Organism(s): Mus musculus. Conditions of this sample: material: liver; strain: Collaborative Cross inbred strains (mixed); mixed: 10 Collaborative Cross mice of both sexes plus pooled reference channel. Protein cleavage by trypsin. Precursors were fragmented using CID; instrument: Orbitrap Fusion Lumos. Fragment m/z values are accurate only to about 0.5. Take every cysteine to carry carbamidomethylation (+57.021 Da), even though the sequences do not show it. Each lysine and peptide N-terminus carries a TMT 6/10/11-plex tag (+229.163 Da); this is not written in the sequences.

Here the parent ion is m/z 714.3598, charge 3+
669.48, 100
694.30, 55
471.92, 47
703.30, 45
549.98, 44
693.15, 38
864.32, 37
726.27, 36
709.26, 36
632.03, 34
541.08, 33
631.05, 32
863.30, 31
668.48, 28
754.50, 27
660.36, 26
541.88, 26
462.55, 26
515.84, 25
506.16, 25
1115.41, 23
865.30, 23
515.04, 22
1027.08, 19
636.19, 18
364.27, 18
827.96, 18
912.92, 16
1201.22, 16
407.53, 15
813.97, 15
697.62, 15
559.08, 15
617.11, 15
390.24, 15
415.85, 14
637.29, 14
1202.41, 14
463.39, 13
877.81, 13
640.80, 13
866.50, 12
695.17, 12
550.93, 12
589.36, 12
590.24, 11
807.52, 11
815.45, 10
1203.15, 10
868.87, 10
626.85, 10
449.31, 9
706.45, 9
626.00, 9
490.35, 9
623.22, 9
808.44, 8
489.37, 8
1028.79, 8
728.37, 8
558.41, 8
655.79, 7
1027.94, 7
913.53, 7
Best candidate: MVEHSQSSYGLGFVASGR, probability 0.99
Elemental formula: C90[13C]4H146N25[15N]O29S; Calculated monoisotopic mass: 2140.0574 Da; Precursor error: +0.1 ppm; Backbone bonds with an ion: 6 of 17; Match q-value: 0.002; Species: Mus musculus; Measured neutral mass: 2140.058 Da; Order taken from the database: M1-H4, S5-S8, F13-R18
Fragment ions: 558.41 b8^2, 636.19 y6, 655.79 y13-H2O^2, 668.48 b10^2, 693.15 y7, 726.27 b4, 863.30 y9, 1115.41 b8